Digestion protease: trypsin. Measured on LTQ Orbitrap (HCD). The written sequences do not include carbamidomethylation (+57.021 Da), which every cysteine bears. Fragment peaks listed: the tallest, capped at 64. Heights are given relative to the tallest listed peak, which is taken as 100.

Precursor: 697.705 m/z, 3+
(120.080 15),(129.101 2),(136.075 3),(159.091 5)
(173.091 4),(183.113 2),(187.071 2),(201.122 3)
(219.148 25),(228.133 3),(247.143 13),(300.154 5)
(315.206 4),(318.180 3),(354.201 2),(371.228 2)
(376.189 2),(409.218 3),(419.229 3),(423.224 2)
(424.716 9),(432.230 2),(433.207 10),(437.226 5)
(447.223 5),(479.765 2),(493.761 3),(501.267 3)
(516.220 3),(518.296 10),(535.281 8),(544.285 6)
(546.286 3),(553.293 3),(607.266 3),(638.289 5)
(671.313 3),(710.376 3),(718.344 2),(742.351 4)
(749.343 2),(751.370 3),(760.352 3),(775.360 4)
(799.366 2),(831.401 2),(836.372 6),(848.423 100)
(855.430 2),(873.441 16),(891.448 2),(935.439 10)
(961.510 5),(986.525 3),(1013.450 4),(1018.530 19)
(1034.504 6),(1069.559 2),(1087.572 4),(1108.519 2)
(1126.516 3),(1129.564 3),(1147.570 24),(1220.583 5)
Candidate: EAGVFHHLITLPTYHTAAL - tentative
Measured neutral mass: 2090.093 Da
Assigned peaks:
120.08,imm(F)
136.08,imm(Y)
173.09,a2+
437.23,y8++
493.76,y9++
535.28,y10-H2O++
544.29,y10++
553.29,b10++
760.35,b7-H2O+
855.43,y8-H2O+
873.44,y8+
891.45,b8+
986.53,y9+
1069.56,y10-H2O+
1087.57,y10+